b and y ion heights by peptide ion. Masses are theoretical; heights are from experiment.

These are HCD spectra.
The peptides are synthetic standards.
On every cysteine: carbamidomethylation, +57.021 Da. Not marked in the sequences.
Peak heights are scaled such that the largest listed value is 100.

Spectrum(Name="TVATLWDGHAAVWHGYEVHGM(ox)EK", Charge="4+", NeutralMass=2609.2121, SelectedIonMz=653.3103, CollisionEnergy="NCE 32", msms=[(147.1128,14,"y1"),(201.1234,100,"b2"),(272.1605,15,"b3"),(373.2082,4,"b4"),(423.1908,8,"y3"),(480.2122,17,"y4"),(520.2418,4,"y13+++"),(533.2371,9,"y9++"),(601.7666,20,"y10++"),(608.6143,7,"y16+++"),(617.2712,23,"y5"),(632.3005,6,"b17+++"),(694.8062,9,"y11++"),(708.9830,48,"y18+++"),(716.3396,13,"y6"),(744.3405,13,"y12++"),(746.6777,29,"y19+++"),(773.3835,4,"b14++"),(779.8590,9,"y13++"),(780.3602,33,"y20+++"),(804.0393,79,"y21+++"),(815.3776,19,"y14++"),(844.4199,3,"b8"),(845.3822,11,"y7"),(883.4259,5,"b16++"),(883.9070,16,"y15++"),(912.4177,28,"y16++"),(969.9312,46,"y17++"),(1008.4455,11,"y8"),(1062.9708,41,"y18++"),(1065.4669,37,"y9"),(1119.5129,11,"y19++"),(1202.5259,15,"y10"),(1388.6052,7,"y11")])

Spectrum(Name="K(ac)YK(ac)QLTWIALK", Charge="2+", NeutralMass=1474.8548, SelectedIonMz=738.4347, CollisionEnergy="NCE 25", msms=[(147.1128,17,"y1"),(260.1969,21,"y2"),(331.2340,50,"y3"),(334.1761,42,"b2"),(444.3181,18,"y4"),(504.2816,57,"b3"),(516.7793,4,"b7++"),(571.8502,23,"y9++"),(573.3213,15,"b8++"),(608.8398,20,"b9++"),(630.3973,22,"y5"),(632.3402,20,"b4"),(653.3819,12,"y10++"),(665.3819,4,"b10++"),(731.4450,45,"y6"),(745.4243,22,"b5"),(844.5291,39,"y7"),(846.4720,11,"b6"),(972.5877,65,"y8"),(1032.5513,13,"b7"),(1142.6932,100,"y9"),(1145.6354,16,"b8"),(1216.6725,13,"b9"),(1305.7566,19,"y10"),(1329.7566,6,"b10")])

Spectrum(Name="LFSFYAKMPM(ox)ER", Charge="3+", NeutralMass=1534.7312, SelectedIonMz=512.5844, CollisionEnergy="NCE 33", msms=[(175.1190,16,"y1"),(261.1598,57,"b2"),(274.6285,5,"y4++"),(304.1616,4,"y2"),(348.1918,12,"b3"),(404.1962,20,"y6++"),(439.7148,17,"y7++"),(451.1969,10,"y3"),(521.2465,40,"y8++"),(548.2497,100,"y4"),(594.7806,22,"y9++"),(638.2966,68,"y10++"),(679.2902,70,"y5"),(711.8309,30,"y11++"),(729.3607,5,"b6"),(807.3851,43,"y6"),(878.4222,44,"y7"),(1041.4856,19,"y8")])

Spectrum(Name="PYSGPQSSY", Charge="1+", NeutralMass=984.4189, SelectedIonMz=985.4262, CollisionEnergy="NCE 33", msms=[(182.0812,6,"y1"),(261.1234,24,"b2"),(269.1132,5,"y2"),(348.1554,25,"b3"),(356.1452,3,"y3"),(405.1768,31,"b4"),(484.2038,10,"y4"),(502.2296,12,"b5"),(581.2566,100,"y5"),(630.2882,34,"b6"),(638.2780,33,"y6"),(717.3203,23,"b7"),(725.3101,21,"y7"),(804.3522,11,"b8"),(888.3734,8,"y8")])

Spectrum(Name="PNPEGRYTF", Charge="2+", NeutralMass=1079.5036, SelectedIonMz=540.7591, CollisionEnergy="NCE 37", msms=[(166.0863,28,"y1"),(212.1030,39,"b2"),(267.1339,5,"y2"),(435.2112,13,"y7++"),(643.3198,33,"y5"),(772.3624,21,"y6"),(869.4152,100,"y7"),(983.4581,14,"y8")])

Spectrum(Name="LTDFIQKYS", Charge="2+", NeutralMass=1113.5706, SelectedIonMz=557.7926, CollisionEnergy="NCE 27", msms=[(106.0499,12,"y1"),(215.1390,74,"b2"),(269.1132,24,"y2"),(319.6790,1,"y5++"),(330.1660,33,"b3"),(393.2133,4,"y6++"),(397.2082,44,"y3"),(423.7396,3,"b7++"),(450.7267,2,"y7++"),(477.2344,33,"b4"),(501.2505,4,"y8++"),(505.2713,6,"b8++"),(525.2667,44,"y4"),(590.3184,15,"b5"),(638.3508,41,"y5"),(718.3770,17,"b6"),(785.4192,38,"y6"),(846.4720,18,"b7"),(900.4462,100,"y7"),(1001.4938,45,"y8"),(1009.5353,11,"b8")])

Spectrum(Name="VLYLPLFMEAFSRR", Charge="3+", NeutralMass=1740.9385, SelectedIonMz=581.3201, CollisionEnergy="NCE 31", msms=[(175.1190,2,"y1"),(213.1598,13,"b2"),(376.2231,6,"b3"),(522.2582,2,"y8++"),(578.8002,2,"y9++"),(627.3266,53,"y10++"),(636.3576,1,"y5"),(683.8687,19,"y11++"),(765.4002,100,"y6"),(821.9423,15,"y13++")])

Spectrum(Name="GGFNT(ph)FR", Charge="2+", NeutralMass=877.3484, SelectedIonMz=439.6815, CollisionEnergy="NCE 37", msms=[(115.0502,21,"b2"),(175.1190,100,"y1"),(262.1186,18,"b3"),(322.1874,99,"y2"),(382.6600,2,"y5++"),(617.2443,11,"y4")])

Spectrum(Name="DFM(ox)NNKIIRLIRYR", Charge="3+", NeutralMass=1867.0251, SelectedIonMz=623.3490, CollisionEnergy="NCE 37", msms=[(175.1190,78,"y1"),(263.1026,64,"b2"),(338.1823,19,"y2"),(360.7294,3,"y5++"),(410.1380,11,"b3"),(438.7800,11,"y6++"),(494.2834,8,"y3"),(495.3220,19,"y7++"),(551.8640,34,"y8++"),(615.9115,34,"y9++"),(672.9330,48,"y10++"),(720.4515,8,"y5"),(729.9544,100,"y11++"),(803.4721,20,"y12++")])

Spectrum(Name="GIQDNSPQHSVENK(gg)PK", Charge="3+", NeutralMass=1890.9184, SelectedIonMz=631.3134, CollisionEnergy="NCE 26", msms=[(171.1128,17,"b2"),(244.1656,5,"y2"),(299.1714,9,"b3"),(414.1983,3,"b4"),(486.3035,1,"y3"),(526.7778,4,"y8++"),(528.2413,2,"b5"),(582.2756,2,"b11++"),(590.8071,1,"y9++"),(600.3464,4,"y4"),(615.2733,2,"b6"),(639.3335,34,"y10++"),(682.8495,19,"y11++"),(729.3890,10,"y5"),(739.8710,22,"y12++"),(797.3844,84,"y13++"),(828.4574,2,"y6"),(861.4137,100,"y14++"),(873.4137,2,"b15++"),(915.4894,5,"y7"),(1052.5483,3,"y8")])

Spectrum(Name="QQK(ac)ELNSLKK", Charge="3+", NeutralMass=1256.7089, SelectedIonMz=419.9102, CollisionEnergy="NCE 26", msms=[(147.1128,39,"y1"),(238.1656,20,"y4++"),(257.1244,13,"b2"),(275.2078,27,"y2"),(295.1870,25,"y5++"),(351.7291,39,"y6++"),(388.2918,22,"y3"),(416.2504,37,"y7++"),(427.2299,7,"b3"),(475.3239,78,"y4"),(501.3031,93,"y8++"),(556.2726,29,"b4"),(589.3668,100,"y5"),(669.3566,5,"b5"),(702.4509,20,"y6"),(831.4935,7,"y7")])

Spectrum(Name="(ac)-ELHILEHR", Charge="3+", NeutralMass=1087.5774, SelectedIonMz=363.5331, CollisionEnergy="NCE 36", msms=[(156.5926,13,"y2++"),(175.1190,73,"y1"),(277.6559,4,"y4++"),(312.1779,100,"y2"),(402.7274,31,"y6++"),(422.2034,28,"b3"),(441.2205,32,"y3"),(459.2694,2,"y7++"),(535.2875,6,"b4"),(554.3045,72,"y4"),(648.3715,2,"b5"),(667.3886,69,"y5"),(804.4475,3,"y6")])

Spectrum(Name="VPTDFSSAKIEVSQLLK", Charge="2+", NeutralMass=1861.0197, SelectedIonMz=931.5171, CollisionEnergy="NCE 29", msms=[(147.1128,11,"y1"),(197.1284,7,"b2"),(260.1969,15,"y2"),(298.1761,3,"b3"),(373.2809,10,"y3"),(413.2031,14,"b4"),(501.3395,3,"y4"),(560.2715,9,"b5"),(588.3715,13,"y5"),(647.3035,4,"b6"),(651.8850,5,"y12++"),(687.4399,7,"y6"),(725.4192,17,"y13++"),(734.3356,3,"b7"),(745.3803,13,"b14++"),(782.9327,9,"y14++"),(801.9223,24,"b15++"),(805.3727,8,"b8"),(816.4825,13,"y7"),(833.4565,14,"y15++"),(858.4644,9,"b16++"),(881.9829,100,"y16++"),(929.5666,16,"y8"),(933.4677,9,"b9"),(1046.5516,12,"b10"),(1057.6616,13,"y9"),(1128.6987,9,"y10"),(1175.5942,11,"b11"),(1274.6627,7,"b12"),(1302.7627,19,"y12"),(1449.8312,9,"y13"),(1489.7533,3,"b14"),(1564.8582,4,"y14"),(1602.8374,4,"b15"),(1665.9058,4,"y15")])